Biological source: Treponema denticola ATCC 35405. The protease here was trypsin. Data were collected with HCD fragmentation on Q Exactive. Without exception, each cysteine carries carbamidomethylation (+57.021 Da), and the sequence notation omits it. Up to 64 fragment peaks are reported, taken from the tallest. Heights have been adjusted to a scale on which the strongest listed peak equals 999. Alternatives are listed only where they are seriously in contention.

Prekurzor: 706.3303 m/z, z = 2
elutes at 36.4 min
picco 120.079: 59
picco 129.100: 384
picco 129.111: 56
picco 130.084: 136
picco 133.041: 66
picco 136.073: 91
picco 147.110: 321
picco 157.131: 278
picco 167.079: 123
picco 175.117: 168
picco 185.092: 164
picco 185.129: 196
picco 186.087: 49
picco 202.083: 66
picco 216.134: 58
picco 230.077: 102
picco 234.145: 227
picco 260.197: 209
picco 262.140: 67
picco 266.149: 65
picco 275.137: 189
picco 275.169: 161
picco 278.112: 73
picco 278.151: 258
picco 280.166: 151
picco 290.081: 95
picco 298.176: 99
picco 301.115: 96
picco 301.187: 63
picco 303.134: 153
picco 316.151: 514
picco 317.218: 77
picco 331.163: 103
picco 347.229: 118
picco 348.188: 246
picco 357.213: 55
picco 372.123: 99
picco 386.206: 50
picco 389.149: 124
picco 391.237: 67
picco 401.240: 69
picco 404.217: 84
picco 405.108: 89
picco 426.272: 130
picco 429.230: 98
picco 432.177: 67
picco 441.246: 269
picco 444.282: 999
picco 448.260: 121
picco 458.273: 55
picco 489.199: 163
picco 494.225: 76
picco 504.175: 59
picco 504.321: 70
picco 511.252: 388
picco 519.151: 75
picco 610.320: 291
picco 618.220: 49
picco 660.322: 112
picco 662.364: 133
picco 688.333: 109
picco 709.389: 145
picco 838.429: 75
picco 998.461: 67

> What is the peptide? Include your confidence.
1) LANDCEVVYNSK - confident, 99%

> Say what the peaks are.
147.110 is y1; 234.145 is y2; 348.188 is y3; 511.252 is y4; 610.320 is y5; 709.389 is y6; 838.429 is y7; 998.461 is y8; 185.129 is b2; 130.084 is y1-17; 216.134 is y2-18; 331.163 is y3-17; 494.225 is y4-17; 157.131 is a2; 301.115 is internal-AND; 389.149 is internal-CEV; 405.108 is internal-DCE; 504.175 is internal-DCEV; 519.151 is internal-NDCE; 136.073 is imm. Y

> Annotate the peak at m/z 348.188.
m/z 348.188: y3, the last 3 residues (NSK), charge 1+.